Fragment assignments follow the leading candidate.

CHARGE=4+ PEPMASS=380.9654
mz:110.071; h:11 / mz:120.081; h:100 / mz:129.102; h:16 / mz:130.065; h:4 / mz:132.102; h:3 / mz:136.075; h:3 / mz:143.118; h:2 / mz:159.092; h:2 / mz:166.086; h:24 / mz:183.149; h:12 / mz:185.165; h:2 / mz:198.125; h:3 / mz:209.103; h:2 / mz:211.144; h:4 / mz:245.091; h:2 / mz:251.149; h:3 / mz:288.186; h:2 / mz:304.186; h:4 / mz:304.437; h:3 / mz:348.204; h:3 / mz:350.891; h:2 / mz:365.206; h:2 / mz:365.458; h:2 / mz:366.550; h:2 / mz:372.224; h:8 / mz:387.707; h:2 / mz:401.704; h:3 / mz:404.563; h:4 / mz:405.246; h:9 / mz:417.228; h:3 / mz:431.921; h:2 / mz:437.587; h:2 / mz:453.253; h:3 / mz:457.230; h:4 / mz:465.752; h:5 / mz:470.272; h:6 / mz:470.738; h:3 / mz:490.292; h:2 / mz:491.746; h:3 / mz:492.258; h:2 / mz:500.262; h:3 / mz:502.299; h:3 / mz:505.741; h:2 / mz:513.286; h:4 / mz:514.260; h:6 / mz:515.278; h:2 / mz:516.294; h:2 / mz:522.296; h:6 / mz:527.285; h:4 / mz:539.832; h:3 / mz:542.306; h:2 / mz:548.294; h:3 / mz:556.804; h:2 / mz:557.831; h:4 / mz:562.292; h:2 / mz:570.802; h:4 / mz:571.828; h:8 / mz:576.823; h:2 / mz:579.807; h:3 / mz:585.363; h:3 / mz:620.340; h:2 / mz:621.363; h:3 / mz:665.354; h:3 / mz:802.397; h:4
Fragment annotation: 166.086 is y1 | 211.144 is b2 | 348.204 is b3 | 802.397 is b7 | 401.704 is b7^2 | 465.752 is b8^2 | 522.296 is b9^2 | 571.828 is b10^2 | 621.363 is b11^2 | 513.286 is b9-H2O^2 | 183.149 is a2 | 251.149 is int LH | 110.071 is H immonium | 120.081 is F immonium
Possible sequences:
#1 PLHM(+15.99)GLHKLVVNF (confidence 99%)
Calculated monoisotopic mass: 1519.8333 Da; Error: -0.6 ppm; Bond coverage: 8 of 12; Protein: Protein-glutamine gamma-glutamyltransferase 2 (TGM2, P21980); Protein positions: 656-668; Species: Homo sapiens; Precursor neutral mass: 1519.832 Da

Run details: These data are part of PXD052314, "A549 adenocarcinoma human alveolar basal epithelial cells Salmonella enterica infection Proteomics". The study's record names Escherichia coli and Homo sapiens. Sample details: strain: A549; material: cells. The analysis was done without digesting the sample with a protease. Spectra were recorded on Orbitrap Exploris 480 using HCD fragmentation.